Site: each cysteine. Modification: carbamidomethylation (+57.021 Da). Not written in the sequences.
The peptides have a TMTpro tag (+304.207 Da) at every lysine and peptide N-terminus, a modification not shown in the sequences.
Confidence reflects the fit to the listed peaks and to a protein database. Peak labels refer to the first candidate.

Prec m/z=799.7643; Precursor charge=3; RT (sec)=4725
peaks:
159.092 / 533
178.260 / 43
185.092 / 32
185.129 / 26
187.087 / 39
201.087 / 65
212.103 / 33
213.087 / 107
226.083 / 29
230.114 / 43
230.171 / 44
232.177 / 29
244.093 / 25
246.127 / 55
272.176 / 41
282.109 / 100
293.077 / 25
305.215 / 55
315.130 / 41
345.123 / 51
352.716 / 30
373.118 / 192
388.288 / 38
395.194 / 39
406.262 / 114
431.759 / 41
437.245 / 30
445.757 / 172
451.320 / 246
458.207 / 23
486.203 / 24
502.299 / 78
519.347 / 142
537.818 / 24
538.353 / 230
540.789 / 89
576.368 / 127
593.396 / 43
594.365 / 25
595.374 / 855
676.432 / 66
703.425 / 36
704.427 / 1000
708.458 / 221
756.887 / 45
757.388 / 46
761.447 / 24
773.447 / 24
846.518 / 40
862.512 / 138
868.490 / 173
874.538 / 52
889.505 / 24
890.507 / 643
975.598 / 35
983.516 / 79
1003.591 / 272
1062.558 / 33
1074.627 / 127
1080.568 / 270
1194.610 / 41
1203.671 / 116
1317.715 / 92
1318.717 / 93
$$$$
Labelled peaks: 159.092 (W immonium); 185.092 (internal PD-CO); 185.129 (internal IA); 201.087 (internal AE); 212.103 (internal NP); 213.087 (internal PD); 226.083 (internal EN-H2O); 244.093 (internal EN); 305.215 (intact tag); 315.130 (internal AEN); 373.118 (internal PDC); 406.262 (b1); 451.320 (y1); 486.203 (internal PDCL); 519.347 (b2); 538.353 (y2); 540.789 (y7(2+)); 576.368 (b3); 595.374 (y3); 676.432 (a4); 704.427 (b4); 708.458 (y4); 862.512 (a5); 868.490 (y5); 890.507 (b5); 975.598 (a6); 983.516 (y6); 1003.591 (b6); 1062.558 (y7-H2O); 1074.627 (b7); 1080.568 (y7); 1194.610 (y8); 1203.671 (b8); 1317.715 (b9); 1318.717 (b9 13C)
Putative peptide: TLGQWIAENPDCLGSK
Match probability: 99%
Competing matches: none
PTMs: only the fixed ones
Precursor error: +2.3 ppm
Share of listed intensity explained: 83%
Backbone bonds with an ion: 15 of 15
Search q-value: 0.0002
Protein: Mannose-6-phosphate isomerase (Mpi, Q924M7)
Neutral mass: 2396.271 Da
Order not fixed by the main ion series: none

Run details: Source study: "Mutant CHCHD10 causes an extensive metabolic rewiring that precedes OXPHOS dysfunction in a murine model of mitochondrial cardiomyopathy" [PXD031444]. Sample source (organism): Mus musculus. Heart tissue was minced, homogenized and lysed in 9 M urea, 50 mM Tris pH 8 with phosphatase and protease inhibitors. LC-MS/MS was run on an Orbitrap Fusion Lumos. Conditions of this sample: material: heart. Digest: trypsin. Fragmentation by HCD; spectra measured on Orbitrap Fusion Lumos.